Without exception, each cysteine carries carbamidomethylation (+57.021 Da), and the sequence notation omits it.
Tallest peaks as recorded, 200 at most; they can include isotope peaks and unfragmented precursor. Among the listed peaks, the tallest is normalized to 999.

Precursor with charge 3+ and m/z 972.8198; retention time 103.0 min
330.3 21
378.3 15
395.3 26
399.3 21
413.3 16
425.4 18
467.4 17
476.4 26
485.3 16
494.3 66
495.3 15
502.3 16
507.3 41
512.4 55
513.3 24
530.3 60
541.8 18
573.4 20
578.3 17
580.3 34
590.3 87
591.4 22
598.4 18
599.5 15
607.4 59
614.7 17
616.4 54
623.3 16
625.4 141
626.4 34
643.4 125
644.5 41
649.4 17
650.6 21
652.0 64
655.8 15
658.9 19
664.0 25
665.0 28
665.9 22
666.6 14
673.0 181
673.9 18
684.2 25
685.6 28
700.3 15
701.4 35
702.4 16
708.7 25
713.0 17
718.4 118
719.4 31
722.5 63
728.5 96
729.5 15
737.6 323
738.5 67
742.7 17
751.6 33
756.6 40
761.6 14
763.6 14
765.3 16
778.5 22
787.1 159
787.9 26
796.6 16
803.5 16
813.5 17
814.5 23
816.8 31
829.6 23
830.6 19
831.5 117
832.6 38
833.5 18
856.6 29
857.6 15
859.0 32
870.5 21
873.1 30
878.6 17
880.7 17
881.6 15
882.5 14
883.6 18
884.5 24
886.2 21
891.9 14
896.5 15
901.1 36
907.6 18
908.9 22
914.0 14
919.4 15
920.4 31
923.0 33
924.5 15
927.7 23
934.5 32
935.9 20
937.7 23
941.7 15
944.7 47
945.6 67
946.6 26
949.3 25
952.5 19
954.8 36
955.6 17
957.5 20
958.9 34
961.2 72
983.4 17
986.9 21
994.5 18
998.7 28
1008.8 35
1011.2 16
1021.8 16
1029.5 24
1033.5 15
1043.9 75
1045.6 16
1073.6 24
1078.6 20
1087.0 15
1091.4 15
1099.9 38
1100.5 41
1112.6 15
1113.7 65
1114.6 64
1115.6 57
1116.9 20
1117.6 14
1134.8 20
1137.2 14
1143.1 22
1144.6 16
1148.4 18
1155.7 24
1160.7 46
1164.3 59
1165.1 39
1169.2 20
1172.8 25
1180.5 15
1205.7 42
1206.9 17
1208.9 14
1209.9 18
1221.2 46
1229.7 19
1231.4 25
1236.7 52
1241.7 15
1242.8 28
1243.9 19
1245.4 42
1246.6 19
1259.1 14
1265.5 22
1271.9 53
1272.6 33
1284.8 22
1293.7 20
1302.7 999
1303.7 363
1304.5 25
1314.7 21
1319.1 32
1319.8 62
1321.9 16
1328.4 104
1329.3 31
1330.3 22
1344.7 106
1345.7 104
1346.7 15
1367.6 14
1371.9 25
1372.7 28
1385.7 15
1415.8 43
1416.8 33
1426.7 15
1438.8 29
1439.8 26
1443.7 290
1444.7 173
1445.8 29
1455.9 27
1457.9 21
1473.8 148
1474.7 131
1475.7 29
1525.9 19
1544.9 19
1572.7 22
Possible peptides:
1. VVNSSEEDKENIVPSESEILQNTISR, almost certain, 99%
Modifications: none | Share of listed intensity explained: 39% | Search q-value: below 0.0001 | Order taken from the database: V1-N3, S4-I12, P14-E16, T23-I24, S25-R26
Labelled peaks: 1302.7 -> y23(2+) | 737.6 -> y13(2+) | 1443.7 -> b13 | 673.0 -> b12(2+) | 1444.7 -> b13 13C | 787.1 -> y14(2+) | 1473.8 -> y13 | 1474.7 -> y13 13C | 718.4 -> y6 | 831.5 -> y7 | 1344.7 -> b12 | 1328.4 -> b24(2+) | 1345.7 -> b12 13C | 728.5 -> y13-H2O(2+) | 590.3 -> y5 | 944.7 -> y8 | 1160.7 -> y10 | 832.6 -> y7 13C | 719.4 -> y6 13C | 476.4 -> y4 | 1073.6 -> y9 | 591.4 -> y5 13C | 986.9 -> b18(2+)

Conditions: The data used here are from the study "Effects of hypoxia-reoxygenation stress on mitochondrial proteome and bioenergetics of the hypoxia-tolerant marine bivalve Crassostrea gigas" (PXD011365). Sample origin: Magallana gigas. Sample details: material: gill mitochondria; extract: phosphoprotein-enriched mitochondrial proteins. The proteins underwent trypsin digestion. Precursors were fragmented using CID. Fragment masses are of low resolution, good to about 0.5 m/z.